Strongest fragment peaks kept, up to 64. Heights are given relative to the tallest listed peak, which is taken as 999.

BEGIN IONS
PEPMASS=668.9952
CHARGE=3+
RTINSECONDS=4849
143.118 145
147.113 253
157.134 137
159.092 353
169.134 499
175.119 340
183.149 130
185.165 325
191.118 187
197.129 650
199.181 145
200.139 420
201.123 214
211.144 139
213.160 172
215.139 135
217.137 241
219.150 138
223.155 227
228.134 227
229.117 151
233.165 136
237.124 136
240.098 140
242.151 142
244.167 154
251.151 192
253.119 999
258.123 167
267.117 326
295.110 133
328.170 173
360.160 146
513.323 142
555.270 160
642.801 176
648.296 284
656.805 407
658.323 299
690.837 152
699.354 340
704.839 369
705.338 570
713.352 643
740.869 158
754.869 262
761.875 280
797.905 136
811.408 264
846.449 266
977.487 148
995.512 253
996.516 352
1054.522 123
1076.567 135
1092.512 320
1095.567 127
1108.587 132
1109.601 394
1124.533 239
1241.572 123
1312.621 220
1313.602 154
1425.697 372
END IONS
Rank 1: AFQAHKEENWALPVMYA, high
PTMs: none
Precursor mass error: +3.7 ppm
Bonds covered: 7 of 16
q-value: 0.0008
Protein: PCI domain-containing protein 2 (PCID2, Q5JVF3)
Protein positions: 94-110
Taxon: Homo sapiens
Observed mass: 2003.964 Da
Specificity: one end was not made by the enzyme
Peaks accounted for:
y2: 253.119
b5: 555.270
b10: 1241.572
b11: 1312.621
b11 2+: 656.805
b12: 1425.697
b12 2+: 713.352
b13 2+: 761.875
b14 2+: 811.408
b11-NH3 2+: 648.296
b12-NH3 2+: 704.839
a2: 191.118
int PVM: 328.170
imm W: 159.092
b12-NH3 2+ M+1: 705.338

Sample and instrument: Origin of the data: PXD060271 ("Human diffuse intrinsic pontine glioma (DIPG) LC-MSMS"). The biological material was derived from Homo sapiens. Conditions of this sample: material: cells; extract: anti-Flag immunoprecipitation. The enzyme used for digestion was trypsin. The peptide ions were fragmented by HCD; the mass spectrometer was Q Exactive HF.